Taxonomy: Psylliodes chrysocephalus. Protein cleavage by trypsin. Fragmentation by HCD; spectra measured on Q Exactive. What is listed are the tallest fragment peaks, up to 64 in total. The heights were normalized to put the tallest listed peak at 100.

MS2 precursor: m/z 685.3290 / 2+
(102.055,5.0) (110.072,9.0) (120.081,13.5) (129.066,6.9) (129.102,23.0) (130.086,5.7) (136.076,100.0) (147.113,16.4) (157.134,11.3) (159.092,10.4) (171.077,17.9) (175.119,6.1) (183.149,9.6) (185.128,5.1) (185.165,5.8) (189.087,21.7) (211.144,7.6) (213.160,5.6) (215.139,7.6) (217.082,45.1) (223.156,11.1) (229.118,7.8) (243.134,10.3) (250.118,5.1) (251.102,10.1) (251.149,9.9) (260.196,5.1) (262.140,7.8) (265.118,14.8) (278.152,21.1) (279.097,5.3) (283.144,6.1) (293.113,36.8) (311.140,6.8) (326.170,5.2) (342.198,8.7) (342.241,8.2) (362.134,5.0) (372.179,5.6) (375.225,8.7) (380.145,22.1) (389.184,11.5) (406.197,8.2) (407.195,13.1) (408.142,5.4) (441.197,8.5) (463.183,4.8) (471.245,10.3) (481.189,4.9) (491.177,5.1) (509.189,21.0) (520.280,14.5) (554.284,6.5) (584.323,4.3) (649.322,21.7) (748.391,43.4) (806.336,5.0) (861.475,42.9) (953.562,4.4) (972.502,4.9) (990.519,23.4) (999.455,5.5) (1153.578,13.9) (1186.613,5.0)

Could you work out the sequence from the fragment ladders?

Neutral precursor mass: 1368.643 Da, from m/z 685.3290 at charge 2+.

y series, C-terminal end first, starting from the mass of water plus a proton (19.018):
y1 147.113: +128.095 = K
y2 278.152: +131.039 = M
y3 407.195: +129.043 = E
y4 520.280: +113.085 = L/I
y5 649.322: +129.042 = E
y6 748.391: +99.069 = V
y7 861.475: +113.084 = L/I
y8 990.519: +129.044 = E
y9 1153.578: +163.059 = Y
Taking the last y ion from MH+ leaves 216.07 = a gap that may be D + T, or E + S (this step gives no order)

b ladder, read from the N-terminal end, beginning with a proton (1.007):
b2 217.082: +216.075 = a gap that may be D + T, or E + S (this step gives no order)
b3 380.145: +163.063 = Y
b4 509.189: +129.044 = E

Sequence with mass gaps: [216.075]YELVELEMK. Mass does not tell L from I, so L stands for either.

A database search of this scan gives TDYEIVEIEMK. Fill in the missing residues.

Gap 216.075 -> TD (216.075)
Calculated mass 1368.648 Da; observed 1368.643 Da.

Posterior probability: 0.99
Identified fragments:
147.113: y1
278.152: y2
407.195: y3
520.280: y4
649.322: y5
748.391: y6
861.475: y7
990.519: y8
1153.578: y9
217.082: b2
380.145: b3
509.189: b4
129.102: y1-H2O
130.086: y1-NH3
389.184: y3-H2O
972.502: y8-H2O
362.134: b3-H2O
491.177: b4-H2O
189.087: a2
481.189: a4
185.165: IV-CO internal
213.160: IV internal
215.139: EI-CO internal
229.118: VE internal
243.134: EI internal
251.102: DY-CO internal
265.118: YE-CO internal
279.097: DY internal
293.113: YE internal
372.179: EIE internal
406.197: YEI internal
408.142: DYE internal
471.245: EIVE internal
102.055: E immonium
136.076: Y immonium